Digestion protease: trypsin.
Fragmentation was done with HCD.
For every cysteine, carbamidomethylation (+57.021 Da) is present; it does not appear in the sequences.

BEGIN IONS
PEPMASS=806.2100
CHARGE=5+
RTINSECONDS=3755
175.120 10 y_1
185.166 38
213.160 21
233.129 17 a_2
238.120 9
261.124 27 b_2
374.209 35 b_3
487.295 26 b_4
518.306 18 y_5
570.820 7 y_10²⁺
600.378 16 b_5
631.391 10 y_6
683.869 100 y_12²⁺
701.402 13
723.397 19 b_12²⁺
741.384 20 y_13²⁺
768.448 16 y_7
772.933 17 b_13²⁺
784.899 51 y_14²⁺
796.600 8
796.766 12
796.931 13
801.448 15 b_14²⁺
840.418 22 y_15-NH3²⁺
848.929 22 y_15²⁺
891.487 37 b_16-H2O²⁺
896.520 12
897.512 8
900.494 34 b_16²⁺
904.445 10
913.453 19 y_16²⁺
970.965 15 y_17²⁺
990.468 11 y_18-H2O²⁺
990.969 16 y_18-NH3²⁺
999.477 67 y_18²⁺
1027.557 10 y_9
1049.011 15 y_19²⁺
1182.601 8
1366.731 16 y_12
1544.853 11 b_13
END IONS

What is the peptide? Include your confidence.
PYLLISTQIRMEVGPTMVGDEQSDPELMQHLGASKR (almost certain, 99%)